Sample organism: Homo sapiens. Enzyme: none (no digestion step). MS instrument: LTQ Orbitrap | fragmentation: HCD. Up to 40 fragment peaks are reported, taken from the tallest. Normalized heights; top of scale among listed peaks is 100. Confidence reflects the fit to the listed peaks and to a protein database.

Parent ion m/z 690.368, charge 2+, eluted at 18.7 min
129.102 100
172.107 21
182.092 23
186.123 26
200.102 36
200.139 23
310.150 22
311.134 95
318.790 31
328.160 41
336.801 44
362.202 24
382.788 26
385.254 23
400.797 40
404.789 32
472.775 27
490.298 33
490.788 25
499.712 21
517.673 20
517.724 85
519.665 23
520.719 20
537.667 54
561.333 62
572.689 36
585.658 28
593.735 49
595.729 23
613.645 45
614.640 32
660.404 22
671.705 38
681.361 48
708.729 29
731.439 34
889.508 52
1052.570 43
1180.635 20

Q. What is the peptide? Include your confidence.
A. QAQYSAAVAKGKSA
ID confidence: secure, 99%
Also possible: none in contention

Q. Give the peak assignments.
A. y4 = 362.202, y5 = 490.298, y6 = 561.333, y7 = 660.404, y8 = 731.439, y10 = 889.508, y11 = 1052.570, y12 = 1180.635, b2 = 200.102, b3 = 328.160, b2-H2O = 182.092, b3-H2O = 310.150, b3-NH3 = 311.134, a2 = 172.107, prec-H2O++ = 681.361, int(AKGK) = 385.254

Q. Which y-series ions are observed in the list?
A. y4, y5, y6, y7, y8, y10, y11 and y12.

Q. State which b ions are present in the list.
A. b2 and b3.

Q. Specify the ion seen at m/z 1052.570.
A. The ion observed at m/z 1052.570 is y11. It represents the last 11 residues (YSAAVAKGKSA), charge 1+.

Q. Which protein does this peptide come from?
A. Inter-alpha-trypsin inhibitor heavy chain H4 (ITIH4, Q14624), residues 102 to 115.